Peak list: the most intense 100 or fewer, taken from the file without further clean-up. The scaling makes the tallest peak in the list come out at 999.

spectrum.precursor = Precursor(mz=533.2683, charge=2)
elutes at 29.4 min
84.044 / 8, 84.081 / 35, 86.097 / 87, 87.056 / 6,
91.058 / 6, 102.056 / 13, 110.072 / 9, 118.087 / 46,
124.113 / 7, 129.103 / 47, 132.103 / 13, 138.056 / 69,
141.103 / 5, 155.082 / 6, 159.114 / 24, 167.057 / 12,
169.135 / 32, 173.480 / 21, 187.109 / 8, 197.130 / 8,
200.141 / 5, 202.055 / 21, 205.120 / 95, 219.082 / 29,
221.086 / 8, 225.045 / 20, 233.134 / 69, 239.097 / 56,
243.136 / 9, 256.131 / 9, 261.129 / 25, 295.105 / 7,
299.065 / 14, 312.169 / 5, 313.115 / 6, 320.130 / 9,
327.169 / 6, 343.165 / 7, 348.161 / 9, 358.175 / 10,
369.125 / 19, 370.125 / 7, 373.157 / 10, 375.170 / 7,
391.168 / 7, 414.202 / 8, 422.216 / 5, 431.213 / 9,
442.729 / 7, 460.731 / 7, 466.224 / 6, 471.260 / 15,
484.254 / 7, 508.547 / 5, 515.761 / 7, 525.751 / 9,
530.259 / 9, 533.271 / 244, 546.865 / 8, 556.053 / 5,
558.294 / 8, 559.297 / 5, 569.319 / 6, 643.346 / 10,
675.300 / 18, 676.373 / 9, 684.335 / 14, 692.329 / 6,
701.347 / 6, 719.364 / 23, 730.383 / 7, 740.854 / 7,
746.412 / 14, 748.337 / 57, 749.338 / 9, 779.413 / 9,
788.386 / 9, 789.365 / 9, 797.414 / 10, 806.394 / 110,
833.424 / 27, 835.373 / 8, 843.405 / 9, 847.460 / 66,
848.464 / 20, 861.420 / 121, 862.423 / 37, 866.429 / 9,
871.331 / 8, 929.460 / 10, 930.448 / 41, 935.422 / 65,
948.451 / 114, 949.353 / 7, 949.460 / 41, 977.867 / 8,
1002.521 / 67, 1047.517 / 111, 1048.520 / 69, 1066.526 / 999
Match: AM(ox)TAKGGDISV (0.99)
Formula: C43H76N12O17S
Explained intensity: 34%
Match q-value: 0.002
Order not shown by the fragments: A1-M2, K5-D8
Fragment matches: 84.08 is K-17 immonium, 86.10 is L/I immonium, 118.09 is y_1, 155.08 is b_2-64, 187.11 is y_2-18, 205.12 is y_2, 219.08 is b_2, 256.13 is b_3-64, 320.13 is b_3, 327.17 is b_4-64, 343.17 is int. GGDI, 358.18 is int. KGGD, 373.16 is b_4-18, 391.17 is b_4, 431.21 is b_9^2+, 533.27 is precursor^2+, 684.34 is b_8-64, 746.41 is y_8, 748.34 is b_8, 749.34 is b_8 isotope, 833.42 is a_9, 843.41 is b_9-18, 847.46 is y_9, 848.46 is y_9 isotope, 861.42 is b_9, 862.42 is b_9 isotope, 930.45 is b_10-18, 948.45 is b_10, 949.46 is b_10 isotope

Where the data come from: The sample was prepared from Homo sapiens. Conditions of this sample: run type: fraction series; strain: SK-N-MC expressing HLA-A*02:01; material: cells; health: Ewing sarcoma; treatment: untreated; extract: HLA class I peptides (bb7.2 immunoprecipitation); fraction: 4. Protease: none. Recorded on Orbitrap Fusion.